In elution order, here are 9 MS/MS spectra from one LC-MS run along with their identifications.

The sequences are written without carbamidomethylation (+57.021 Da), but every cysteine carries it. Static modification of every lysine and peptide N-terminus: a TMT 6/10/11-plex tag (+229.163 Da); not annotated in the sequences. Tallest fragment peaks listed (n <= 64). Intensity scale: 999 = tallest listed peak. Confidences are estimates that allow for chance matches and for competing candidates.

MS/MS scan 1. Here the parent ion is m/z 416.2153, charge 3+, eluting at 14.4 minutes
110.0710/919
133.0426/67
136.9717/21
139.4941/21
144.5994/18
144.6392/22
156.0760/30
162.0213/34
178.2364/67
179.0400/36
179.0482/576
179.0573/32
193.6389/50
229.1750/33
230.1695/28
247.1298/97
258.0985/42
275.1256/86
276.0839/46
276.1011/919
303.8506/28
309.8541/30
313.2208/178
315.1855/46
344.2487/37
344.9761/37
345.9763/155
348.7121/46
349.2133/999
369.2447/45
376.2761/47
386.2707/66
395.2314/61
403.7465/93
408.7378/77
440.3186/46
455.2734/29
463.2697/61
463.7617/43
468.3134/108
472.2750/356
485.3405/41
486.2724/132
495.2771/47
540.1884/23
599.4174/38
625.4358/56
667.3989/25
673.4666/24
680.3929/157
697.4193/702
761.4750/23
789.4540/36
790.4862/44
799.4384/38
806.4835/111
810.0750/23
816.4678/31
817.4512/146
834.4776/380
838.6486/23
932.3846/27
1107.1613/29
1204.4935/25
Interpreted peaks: 179.0482: y1+ +C | 276.1011: y2+ +P | 386.2707: b1+ +R | 193.6389: b1++ | 485.3405: b2+ +V | 697.4193: b4+ +PD | 349.2133: b4++ | 834.4776: b5+ +H | 486.2724: b6++ +H | 468.3134: b2-NH3+ | 680.3929: b4-NH3+ | 816.4678: b5-H2O+ | 817.4512: b5-NH3+ | 408.7378: b5-H2O++ | 806.4835: a5+ | 247.1298: internal HH-CO | 275.1256: internal HH | 110.0710: imm H | 133.0426: imm C(cam) | 230.1695: intact tag
Best hit: RVPDHHPC
Reliability: 99%
Lower-ranked matches: -
PTMs: only the fixed ones; Backbone bonds with an ion: 6 of 7; Species: Felis catus; Precursor neutral mass: 1245.624 Da

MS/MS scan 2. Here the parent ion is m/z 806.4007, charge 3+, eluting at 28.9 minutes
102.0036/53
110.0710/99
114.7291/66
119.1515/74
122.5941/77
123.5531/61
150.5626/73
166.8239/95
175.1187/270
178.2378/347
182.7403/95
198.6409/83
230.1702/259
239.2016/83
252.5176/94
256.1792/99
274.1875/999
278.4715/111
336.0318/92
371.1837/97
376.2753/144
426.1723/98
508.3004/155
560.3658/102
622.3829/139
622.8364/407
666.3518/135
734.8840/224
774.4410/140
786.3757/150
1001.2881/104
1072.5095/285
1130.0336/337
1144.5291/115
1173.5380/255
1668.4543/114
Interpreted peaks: 175.1187: y1+ +R | 274.1875: y2+ +V | 786.3757: y6+ | 1173.5380: y9+ +SHY | 508.3004: b6++ | 622.8364: b8++ +ND | 666.3518: b9++ +S | 734.8840: b10++ +H | 1072.5095: b15++ | 256.1792: y2-H2O+ | 110.0710: imm H | 230.1702: intact tag
Best hit: GAGQKDNDSHYYFSDVR
Reliability: 90%
Lower-ranked matches: -
PTMs: only the fixed ones; Backbone bonds with an ion: 7 of 16; Species: Felis catus; Precursor neutral mass: 2416.180 Da

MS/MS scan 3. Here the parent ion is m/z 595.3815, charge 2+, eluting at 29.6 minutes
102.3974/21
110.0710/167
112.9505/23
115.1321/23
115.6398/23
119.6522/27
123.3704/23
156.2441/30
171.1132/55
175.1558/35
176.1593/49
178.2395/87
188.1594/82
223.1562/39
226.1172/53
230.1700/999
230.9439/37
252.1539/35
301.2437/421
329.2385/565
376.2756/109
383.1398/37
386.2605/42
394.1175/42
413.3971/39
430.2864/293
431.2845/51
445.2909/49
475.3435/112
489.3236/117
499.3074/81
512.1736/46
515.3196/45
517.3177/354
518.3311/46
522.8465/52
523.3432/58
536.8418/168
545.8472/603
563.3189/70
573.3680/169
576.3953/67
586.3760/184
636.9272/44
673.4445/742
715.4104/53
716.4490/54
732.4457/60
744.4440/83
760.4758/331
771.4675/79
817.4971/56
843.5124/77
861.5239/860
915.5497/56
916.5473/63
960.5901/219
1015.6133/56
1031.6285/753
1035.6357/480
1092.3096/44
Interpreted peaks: 475.3435: y2+ +KV | 576.3953: y3+ +T | 673.4445: y4+ +P | 760.4758: y5+ +S | 861.5239: y6+ +T | 329.2385: b1+ +V | 430.2864: b2+ +T | 517.3177: b3+ +S | 536.8418: b6++ +PTK | 843.5124: y6-H2O+ | 499.3074: b3-H2O+ | 301.2437: a1+ | 489.3236: a3+ | 586.3760: precursor-H2O++ | 230.1700: intact tag
Best hit: VTSPTKV
Reliability: 99%
Lower-ranked matches: -
PTMs: only the fixed ones; Backbone bonds with an ion: 6 of 6; Species: Felis catus; Precursor neutral mass: 1188.748 Da

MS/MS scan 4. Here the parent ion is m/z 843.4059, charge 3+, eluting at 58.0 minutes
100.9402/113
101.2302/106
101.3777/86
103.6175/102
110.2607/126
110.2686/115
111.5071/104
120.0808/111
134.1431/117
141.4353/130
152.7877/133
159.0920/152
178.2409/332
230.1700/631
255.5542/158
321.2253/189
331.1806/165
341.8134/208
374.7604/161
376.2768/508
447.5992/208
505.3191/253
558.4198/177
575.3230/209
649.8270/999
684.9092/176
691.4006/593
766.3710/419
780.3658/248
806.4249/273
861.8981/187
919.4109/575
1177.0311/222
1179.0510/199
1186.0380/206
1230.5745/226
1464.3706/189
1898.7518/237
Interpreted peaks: 376.2768: y1+ +K | 505.3191: y2+ +E | 691.4006: y3+ +W | 806.4249: y4+ +D | 1230.5745: y7+ +TCY | 649.8270: b7++ | 780.3658: b9++ +TC | 861.8981: b10++ +Y | 919.4109: b11++ +D | 159.0920: imm W | 230.1700: intact tag
Best hit: KESCGYDTCYDWEK
Reliability: 90%
Lower-ranked matches: -
PTMs: only the fixed ones; Backbone bonds with an ion: 6 of 13; Species: Felis catus; Precursor neutral mass: 2527.196 Da

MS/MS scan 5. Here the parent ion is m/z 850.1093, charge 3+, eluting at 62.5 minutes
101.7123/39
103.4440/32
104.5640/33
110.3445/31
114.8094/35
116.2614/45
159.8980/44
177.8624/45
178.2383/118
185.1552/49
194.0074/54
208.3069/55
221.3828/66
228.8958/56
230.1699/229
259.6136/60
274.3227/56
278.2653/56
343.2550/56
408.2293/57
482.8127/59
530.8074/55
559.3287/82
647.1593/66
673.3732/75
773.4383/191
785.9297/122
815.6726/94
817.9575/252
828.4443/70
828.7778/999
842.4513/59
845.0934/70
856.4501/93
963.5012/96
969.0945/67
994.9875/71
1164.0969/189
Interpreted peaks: 773.4383: y5+ | 343.2550: b1+ +I | 559.3287: b3+ +TD | 673.3732: b4+ +N | 856.4501: y11-NH3++ | 828.7778: precursor-CH4SO+++ | 230.1699: intact tag
Best hit: ITDNM[+15.9949]FCAGYKPNEGK
Reliability: 90%
Lower-ranked matches: -
PTMs: oxidation on M5; Backbone bonds with an ion: 4 of 15; Species: Felis catus; Precursor neutral mass: 2547.306 Da

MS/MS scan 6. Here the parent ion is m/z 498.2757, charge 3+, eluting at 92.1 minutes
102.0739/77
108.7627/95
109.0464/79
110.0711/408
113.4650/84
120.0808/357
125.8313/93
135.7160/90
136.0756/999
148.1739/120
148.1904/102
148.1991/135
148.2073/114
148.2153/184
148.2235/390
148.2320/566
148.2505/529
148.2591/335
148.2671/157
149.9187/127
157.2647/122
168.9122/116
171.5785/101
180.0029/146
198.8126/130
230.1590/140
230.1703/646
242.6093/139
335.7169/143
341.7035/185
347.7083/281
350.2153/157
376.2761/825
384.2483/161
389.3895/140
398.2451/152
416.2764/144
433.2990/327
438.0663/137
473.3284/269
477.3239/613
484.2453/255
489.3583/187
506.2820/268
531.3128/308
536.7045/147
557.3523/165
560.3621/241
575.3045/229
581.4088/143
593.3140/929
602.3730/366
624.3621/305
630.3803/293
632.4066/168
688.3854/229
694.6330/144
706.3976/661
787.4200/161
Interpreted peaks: 376.2761: y1+ +K | 477.3239: y2+ +T | 624.3621: y3+ +M[+15.9949] | 787.4200: y4+ +Y | 506.2820: b2+ +EF | 593.3140: b3+ +S | 706.3976: b4+ +I | 230.1590: y2-H2O++ | 560.3621: y3-CH4SO+ | 575.3045: b3-H2O+ | 688.3854: b4-H2O+ | 120.0808: imm F | 136.0756: imm Y | 230.1703: intact tag
Best hit: EFSIYM[+15.9949]TK
Reliability: 99%
Lower-ranked matches: -
PTMs: oxidation on M6; Backbone bonds with an ion: 6 of 7; Species: Felis catus; Precursor neutral mass: 1491.805 Da

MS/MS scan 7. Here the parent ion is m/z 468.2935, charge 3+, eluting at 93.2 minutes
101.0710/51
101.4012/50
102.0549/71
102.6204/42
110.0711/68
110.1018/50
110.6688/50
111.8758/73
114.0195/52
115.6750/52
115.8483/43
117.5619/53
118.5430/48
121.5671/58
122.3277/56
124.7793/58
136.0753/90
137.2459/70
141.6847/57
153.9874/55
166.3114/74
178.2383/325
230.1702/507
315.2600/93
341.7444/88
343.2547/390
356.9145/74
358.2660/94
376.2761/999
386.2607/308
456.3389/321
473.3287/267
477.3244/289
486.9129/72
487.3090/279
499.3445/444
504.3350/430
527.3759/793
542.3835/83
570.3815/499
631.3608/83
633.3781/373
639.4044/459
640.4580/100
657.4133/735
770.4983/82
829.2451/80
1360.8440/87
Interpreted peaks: 376.2761: y1+ +K | 504.3350: y2+ +Q | 633.3781: y3+ +E | 386.2607: b2+ +GV | 499.3445: b3+ +L | 570.3815: b4+ +A | 657.4133: b5+ +S | 770.4983: b6+ +L | 487.3090: y2-NH3+ | 639.4044: b5-H2O+ | 358.2660: a2+ | 542.3835: a4+ | 101.0710: imm Q | 102.0549: imm E | 230.1702: intact tag
Best hit: GVLASLEQK
Reliability: 99%
Lower-ranked matches: -
PTMs: only the fixed ones; Backbone bonds with an ion: 7 of 8; Species: Felis catus; Precursor neutral mass: 1401.859 Da

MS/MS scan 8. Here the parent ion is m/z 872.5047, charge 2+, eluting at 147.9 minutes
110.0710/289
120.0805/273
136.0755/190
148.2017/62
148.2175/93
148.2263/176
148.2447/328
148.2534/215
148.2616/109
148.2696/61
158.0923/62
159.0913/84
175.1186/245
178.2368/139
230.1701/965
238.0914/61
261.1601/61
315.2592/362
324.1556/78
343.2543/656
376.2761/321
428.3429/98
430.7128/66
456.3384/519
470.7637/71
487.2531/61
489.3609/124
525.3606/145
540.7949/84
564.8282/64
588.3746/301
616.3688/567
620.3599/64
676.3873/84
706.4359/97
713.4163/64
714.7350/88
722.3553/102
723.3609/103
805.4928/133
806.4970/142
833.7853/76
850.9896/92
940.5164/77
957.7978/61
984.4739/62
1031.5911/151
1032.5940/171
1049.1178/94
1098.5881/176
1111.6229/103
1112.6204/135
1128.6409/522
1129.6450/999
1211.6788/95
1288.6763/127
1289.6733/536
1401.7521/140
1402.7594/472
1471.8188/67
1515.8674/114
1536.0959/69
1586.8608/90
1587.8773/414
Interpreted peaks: 175.1186: y1+ +R | 805.4928: y7+ | 1031.5911: y9+ +PE | 1128.6409: y10+ +P | 564.8282: y10++ | 1288.6763: y11+ +C | 1401.7521: y12+ +L | 343.2543: b1+ +L | 456.3384: b2+ +L | 616.3688: b3+ +C | 713.4163: b4+ +P | 158.0923: y1-NH3+ | 1111.6229: y10-NH3+ | 315.2592: a1+ | 428.3429: a2+ | 588.3746: a3+ | 324.1556: internal PPE | 120.0805: imm F | 230.1701: intact tag | 1032.5940: y9+ M+1 | 1112.6204: y10-NH3+ M+1
Best hit: LLCPPETGLFLVR
Reliability: 99%
Lower-ranked matches: -
PTMs: only the fixed ones; Backbone bonds with an ion: 6 of 12; Species: Felis catus; Precursor neutral mass: 1742.995 Da

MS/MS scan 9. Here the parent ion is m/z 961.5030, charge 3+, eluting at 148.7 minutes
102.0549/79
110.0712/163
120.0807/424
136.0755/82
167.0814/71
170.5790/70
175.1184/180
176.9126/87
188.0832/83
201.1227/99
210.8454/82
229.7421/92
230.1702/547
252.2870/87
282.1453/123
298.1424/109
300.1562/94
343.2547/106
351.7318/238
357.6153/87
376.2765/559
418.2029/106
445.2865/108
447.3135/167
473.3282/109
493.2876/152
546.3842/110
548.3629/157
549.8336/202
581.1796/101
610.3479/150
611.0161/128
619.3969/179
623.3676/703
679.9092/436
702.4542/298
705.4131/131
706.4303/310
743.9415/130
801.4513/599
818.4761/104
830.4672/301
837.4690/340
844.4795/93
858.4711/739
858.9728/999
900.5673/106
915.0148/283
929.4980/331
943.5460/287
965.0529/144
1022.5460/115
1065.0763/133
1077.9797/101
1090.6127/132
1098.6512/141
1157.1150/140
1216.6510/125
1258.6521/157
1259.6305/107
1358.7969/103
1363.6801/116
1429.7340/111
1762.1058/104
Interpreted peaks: 376.2765: y1+ +K | 447.3135: y2+ +A | 705.4131: y5+ +GSN | 929.4980: y7+ +SH | 1258.6521: y10+ +TEV | 343.2547: b1+ +I | 830.4672: b5+ | 943.5460: b6+ +I | 1090.6127: b7+ +F | 102.0549: imm E | 110.0712: imm H | 120.0807: imm F | 230.1702: intact tag
Best hit: ILNMEIFGCFAVTEVSHGSNAK
Reliability: 90%
Lower-ranked matches: -
PTMs: only the fixed ones; Backbone bonds with an ion: 9 of 21; Species: Felis catus; Precursor neutral mass: 2881.487 Da

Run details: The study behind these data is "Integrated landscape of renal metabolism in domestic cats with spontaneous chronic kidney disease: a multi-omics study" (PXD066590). Species sampled: Felis catus. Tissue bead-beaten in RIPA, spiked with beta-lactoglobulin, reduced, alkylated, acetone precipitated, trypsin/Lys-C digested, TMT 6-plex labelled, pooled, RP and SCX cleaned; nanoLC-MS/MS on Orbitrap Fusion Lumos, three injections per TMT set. The sample: material: kidney medulla. Protease for the digest: trypsin. Acquired on Orbitrap Fusion Lumos.